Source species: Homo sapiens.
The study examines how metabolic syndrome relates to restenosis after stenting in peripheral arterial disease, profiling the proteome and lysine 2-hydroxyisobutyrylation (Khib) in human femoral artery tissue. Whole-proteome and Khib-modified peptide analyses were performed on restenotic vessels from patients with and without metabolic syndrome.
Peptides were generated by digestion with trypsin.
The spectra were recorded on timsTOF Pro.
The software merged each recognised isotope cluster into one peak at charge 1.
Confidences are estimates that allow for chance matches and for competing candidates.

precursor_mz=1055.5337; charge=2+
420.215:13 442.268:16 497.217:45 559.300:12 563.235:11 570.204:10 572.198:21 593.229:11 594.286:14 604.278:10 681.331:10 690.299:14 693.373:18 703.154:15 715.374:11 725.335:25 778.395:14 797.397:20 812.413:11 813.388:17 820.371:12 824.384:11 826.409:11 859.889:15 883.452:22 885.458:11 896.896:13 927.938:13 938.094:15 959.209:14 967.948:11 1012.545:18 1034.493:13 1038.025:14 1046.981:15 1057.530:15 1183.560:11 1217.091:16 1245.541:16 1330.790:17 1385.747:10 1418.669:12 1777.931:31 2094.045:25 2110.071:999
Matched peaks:
mz,ion
442.268,y4
715.374,y7
883.452,y9
1385.747,y14
693.373,y14++
497.217,b3
725.335,b5
826.409,b15-NH3++
2110.071,p
Hits:
* WFYIDFGGLKPAGSEPTPK (prob. 90%)
Mods: none; Elemental formula: C102H144N22O27; Share of listed intensity explained: 69%; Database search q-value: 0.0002; Protein match: Electrogenic aspartate/glutamate antiporter SLC25A12, mitochondrial (SLC25A12, O75746); Position in protein: 604-622; Protein's organism: Homo sapiens; Observed mass: 2109.053 Da; Order taken from the database: W1-Y3, I4-D5, F6-K10, P11-A12, G13-E15, P16-K19